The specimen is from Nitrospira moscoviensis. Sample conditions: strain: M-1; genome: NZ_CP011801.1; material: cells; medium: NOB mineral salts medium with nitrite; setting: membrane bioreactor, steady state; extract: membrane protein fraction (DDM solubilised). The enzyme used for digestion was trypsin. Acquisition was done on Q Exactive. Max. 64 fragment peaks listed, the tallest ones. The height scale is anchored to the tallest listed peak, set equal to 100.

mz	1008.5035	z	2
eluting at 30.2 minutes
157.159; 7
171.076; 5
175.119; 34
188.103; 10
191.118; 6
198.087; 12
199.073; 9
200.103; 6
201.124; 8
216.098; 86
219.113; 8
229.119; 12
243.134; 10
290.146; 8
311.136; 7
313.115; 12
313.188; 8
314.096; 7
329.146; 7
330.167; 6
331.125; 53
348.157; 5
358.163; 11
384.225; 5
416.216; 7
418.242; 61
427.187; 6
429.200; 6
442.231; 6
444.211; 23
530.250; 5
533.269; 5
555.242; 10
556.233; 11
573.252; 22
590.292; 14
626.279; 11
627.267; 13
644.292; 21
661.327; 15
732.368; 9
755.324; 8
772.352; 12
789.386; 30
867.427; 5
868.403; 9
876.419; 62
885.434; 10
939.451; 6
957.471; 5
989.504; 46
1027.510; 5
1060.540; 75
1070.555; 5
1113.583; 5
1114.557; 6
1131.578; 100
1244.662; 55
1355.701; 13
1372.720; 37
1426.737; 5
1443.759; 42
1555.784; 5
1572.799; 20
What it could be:
1. NTDLEAQLAALSGAAGDKDR (prob. 99%)
Modified residues: none
Elemental formula: C82H138N26O33
Theoretical neutral mass: 2014.9920 Da
Error: +0.2 ppm
From protein: Putative Outer membrane protein, OmpA/MotB family (NITMOv2_0198, A0A0K2G6R5)
Protein's organism: Nitrospira moscoviensis
Neutral mass: 2014.992 Da
Order taken from the database: N1-T2
Peak assignments: {"175.119": "y1+", "188.103": "a2+", "198.087": "b2-H2O+", "199.073": "b2-NH3+", "200.103": "internal AQ", "201.124": "internal LS", "216.098": "b2+", "229.119": "internal DL", "243.134": "internal LE", "290.146": "y2+", "311.136": "internal EAQ-H2O", "313.115": "b3-H2O+", "313.188": "internal AQL", "314.096": "b3-NH3+", "329.146": "internal EAQ", "330.167": "internal TDL", "331.125": "b3+", "358.163": "internal DLE", "384.225": "internal AQLA", "416.216": "a4+", "418.242": "y3+", "427.187": "b4-NH3+", "429.200": "internal DLEA", "442.231": "internal LEAQ", "444.211": "b4+", "533.269": "y4+", "555.242": "b5-H2O+", "573.252": "b5+", "590.292": "y5+", "626.279": "b6-H2O+", "627.267": "b6-NH3+", "644.292": "b6+", "661.327": "y6+", "732.368": "y7+", "755.324": "b7-NH3+", "772.352": "b7+", "789.386": "y8+", "867.427": "b8-H2O+", "868.403": "b8-NH3+", "876.419": "y9+", "885.434": "b8+", "939.451": "b9-NH3+", "989.504": "y10+", "1027.510": "b10+", "1060.540": "y11+", "1114.557": "y12-NH3+", "1131.578": "y12+", "1244.662": "y13+", "1372.720": "y14+", "1443.759": "y15+", "1555.784": "y16-NH3+", "1572.799": "y16+"}